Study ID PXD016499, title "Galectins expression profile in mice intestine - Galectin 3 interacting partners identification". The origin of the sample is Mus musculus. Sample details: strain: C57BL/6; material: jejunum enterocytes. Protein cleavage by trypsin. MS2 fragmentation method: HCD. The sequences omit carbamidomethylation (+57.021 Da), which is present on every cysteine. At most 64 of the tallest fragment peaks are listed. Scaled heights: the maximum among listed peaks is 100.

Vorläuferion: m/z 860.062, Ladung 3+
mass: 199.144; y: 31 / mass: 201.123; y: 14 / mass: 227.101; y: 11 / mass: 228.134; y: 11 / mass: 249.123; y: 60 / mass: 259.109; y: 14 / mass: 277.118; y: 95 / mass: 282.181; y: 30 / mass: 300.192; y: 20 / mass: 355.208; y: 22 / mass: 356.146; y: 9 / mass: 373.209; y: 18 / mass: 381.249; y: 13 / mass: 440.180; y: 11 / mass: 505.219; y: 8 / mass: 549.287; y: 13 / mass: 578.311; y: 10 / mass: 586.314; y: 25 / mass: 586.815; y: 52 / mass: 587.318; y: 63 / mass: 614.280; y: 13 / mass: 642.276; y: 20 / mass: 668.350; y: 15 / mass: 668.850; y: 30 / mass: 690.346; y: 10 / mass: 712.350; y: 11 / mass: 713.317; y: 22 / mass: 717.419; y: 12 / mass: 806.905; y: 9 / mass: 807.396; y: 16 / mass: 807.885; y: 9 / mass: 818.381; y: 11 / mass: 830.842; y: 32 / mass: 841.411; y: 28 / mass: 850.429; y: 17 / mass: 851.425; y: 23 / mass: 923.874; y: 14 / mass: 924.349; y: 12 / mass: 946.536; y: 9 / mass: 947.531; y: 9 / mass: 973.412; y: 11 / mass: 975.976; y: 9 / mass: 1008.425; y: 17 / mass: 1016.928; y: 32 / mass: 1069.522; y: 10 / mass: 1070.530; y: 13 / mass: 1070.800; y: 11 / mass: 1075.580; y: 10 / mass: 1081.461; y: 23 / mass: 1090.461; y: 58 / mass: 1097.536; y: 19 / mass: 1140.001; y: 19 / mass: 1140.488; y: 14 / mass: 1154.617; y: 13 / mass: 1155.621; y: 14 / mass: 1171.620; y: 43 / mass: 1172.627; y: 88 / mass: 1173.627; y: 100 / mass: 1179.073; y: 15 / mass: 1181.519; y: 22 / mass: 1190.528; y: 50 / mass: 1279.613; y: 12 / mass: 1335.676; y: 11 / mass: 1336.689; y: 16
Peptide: VVTVFSVADGYSENNVFYGHHAK and a potassium ion in place of a proton (+37.956 Da), position not fixed by the fragments
Confidence in the match: possible
Other possibilities: none close
Peak assignments: 355.208 y3, 549.287 y5, 712.350 y6, 830.842 y14^2, 923.874 y16^2, 973.412 y17^2, 1016.928 y18^2, 1090.461 y19^2, 1140.001 y20^2, 1190.528 y21^2, 199.144 b2, 300.192 b3, 201.123 y2-17, 1008.425 y18-17^2, 1081.461 y19-18^2, 1181.519 y21-18^2, 282.181 b3-18, 381.249 b4-18, 505.219 FYGH internal